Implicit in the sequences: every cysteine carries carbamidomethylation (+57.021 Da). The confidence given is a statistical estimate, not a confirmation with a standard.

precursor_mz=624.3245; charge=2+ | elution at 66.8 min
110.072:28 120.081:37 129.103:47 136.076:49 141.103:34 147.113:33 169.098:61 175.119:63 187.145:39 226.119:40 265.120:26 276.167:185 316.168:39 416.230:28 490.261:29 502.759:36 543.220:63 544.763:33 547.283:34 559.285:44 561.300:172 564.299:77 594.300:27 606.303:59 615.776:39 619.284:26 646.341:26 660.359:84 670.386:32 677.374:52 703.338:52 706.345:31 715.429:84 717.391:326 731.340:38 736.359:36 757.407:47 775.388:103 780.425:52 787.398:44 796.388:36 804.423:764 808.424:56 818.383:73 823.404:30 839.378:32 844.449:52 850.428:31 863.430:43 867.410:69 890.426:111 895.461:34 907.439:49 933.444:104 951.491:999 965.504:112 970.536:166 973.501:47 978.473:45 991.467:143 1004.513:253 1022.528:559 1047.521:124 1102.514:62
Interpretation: GAPAFSGVAVDTR
Confidence in the match: 99%
Also possible: none
Monoisotopic mass: 1246.6306 Da
Precursor error: +3.1 ppm
Explained intensity: 58%
Bonds covered: 8 of 12
Taxon: Toxoplasma gondii
Neutral mass: 1246.634 Da
Fragment matches:
110.072 28 unassigned
120.081 37 imm. F
129.103 47 unassigned
136.076 49 unassigned
141.103 34 int(AP-CO)
147.113 33 unassigned
169.098 61 int(AP)
175.119 63 y1
187.145 39 unassigned
226.119 40 b3
265.120 26 unassigned
276.167 185 y2
316.168 39 int(PAF)
416.230 28 unassigned
490.261 29 y4
502.759 36 y10-H2O++
543.220 63 unassigned
544.763 33 unassigned
547.283 34 unassigned
559.285 44 int(PAFSGV)
561.300 172 y5
564.299 77 unassigned
594.300 27 unassigned
606.303 59 unassigned
615.776 39 unassigned
619.284 26 unassigned
646.341 26 unassigned
660.359 84 unassigned
670.386 32 unassigned
677.374 52 unassigned
703.338 52 unassigned
706.345 31 unassigned
715.429 84 unassigned
717.391 326 y7
731.340 38 unassigned
736.359 36 unassigned
757.407 47 unassigned
775.388 103 unassigned
780.425 52 unassigned
787.398 44 y8-NH3
796.388 36 unassigned
804.423 764 y8
808.424 56 unassigned
818.383 73 unassigned
823.404 30 unassigned
839.378 32 unassigned
844.449 52 unassigned
850.428 31 unassigned
863.430 43 unassigned
867.410 69 unassigned
890.426 111 unassigned
895.461 34 unassigned
907.439 49 unassigned
933.444 104 unassigned
951.491 999 y9
965.504 112 unassigned
970.536 166 unassigned
973.501 47 unassigned
978.473 45 unassigned
991.467 143 unassigned
1004.513 253 y10-H2O
1022.528 559 y10
1047.521 124 unassigned
1102.514 62 unassigned

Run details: Species listed for the study: Homo sapiens and Toxoplasma gondii RH. Experimental condition: strain: RH AP2XII-1 mAID / AP2XI-2 mAID; material: infected human foreskin fibroblast cells; genotype: AP2XII-1 and AP2XI-2 conditional double knockdown (auxin-inducible degron); treatment: indole-3-acetic acid (AP2 depletion); time: 48 h; medium: DMEM with 10% fetal bovine serum. Protease used: trypsin. Instrument: Q Exactive HF.